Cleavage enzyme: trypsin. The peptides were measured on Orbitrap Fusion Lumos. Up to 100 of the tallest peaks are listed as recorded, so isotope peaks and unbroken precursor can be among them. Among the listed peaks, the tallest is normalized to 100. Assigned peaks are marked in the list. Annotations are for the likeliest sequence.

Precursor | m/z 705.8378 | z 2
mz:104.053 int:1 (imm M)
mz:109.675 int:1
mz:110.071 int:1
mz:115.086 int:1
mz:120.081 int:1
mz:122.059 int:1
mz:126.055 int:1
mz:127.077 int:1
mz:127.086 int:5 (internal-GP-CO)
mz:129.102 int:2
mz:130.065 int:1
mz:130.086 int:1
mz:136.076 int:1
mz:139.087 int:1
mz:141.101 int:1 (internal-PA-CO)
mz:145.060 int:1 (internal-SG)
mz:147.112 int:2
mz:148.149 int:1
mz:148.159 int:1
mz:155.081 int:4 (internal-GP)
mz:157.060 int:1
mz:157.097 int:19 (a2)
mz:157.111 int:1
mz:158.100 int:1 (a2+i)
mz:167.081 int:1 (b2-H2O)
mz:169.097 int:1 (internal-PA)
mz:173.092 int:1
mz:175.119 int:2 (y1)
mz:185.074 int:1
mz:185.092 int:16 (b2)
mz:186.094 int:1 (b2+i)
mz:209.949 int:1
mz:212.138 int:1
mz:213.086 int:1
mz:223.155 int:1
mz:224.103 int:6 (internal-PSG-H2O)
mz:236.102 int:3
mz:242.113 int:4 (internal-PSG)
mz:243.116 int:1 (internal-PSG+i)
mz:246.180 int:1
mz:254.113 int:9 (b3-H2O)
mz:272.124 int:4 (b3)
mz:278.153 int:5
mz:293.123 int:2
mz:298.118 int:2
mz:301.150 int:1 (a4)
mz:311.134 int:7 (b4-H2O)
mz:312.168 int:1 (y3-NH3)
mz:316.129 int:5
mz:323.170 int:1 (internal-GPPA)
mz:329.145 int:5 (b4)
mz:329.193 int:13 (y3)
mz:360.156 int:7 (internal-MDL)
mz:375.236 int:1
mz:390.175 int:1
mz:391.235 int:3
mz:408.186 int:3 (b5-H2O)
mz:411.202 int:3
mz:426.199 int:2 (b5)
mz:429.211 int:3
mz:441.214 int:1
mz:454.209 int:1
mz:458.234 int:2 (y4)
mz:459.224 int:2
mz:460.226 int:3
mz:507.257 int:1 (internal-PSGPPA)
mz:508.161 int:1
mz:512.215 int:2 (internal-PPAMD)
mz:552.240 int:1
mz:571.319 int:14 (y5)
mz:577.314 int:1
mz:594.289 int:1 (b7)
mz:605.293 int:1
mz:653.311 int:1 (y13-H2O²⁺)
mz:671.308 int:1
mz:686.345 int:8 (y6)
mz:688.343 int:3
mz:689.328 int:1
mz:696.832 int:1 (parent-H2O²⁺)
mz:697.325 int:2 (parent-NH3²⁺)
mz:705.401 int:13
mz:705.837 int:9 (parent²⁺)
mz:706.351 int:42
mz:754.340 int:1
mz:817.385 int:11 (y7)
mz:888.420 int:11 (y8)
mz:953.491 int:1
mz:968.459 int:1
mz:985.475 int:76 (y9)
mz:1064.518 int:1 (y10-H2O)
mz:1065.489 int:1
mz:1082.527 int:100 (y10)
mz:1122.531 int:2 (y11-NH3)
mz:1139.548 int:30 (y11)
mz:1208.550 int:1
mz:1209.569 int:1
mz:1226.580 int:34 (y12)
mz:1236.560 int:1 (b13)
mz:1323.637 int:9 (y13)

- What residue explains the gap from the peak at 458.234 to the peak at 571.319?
  The separation is 113.085, consistent with leucine or isoleucine (L/I) at residue mass 113.084.

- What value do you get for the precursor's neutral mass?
  1409.661 Da, which is the difference m/z − 1.00728 multiplied by 2.

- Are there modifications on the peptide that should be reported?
  No, none.

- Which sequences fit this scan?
  SPSGPPAMDLEGPR [99%]

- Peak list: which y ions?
  y1, y3, y4, y5, y6, y7, y8, y9, y10, y11, y12 and y13.

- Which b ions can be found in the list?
  b2, b3, b4, b5, b7 and b13.

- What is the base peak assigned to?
  For m/z 1082.527, the assignment is y10: the last 10 residues (PPAMDLEGPR), charge 1+.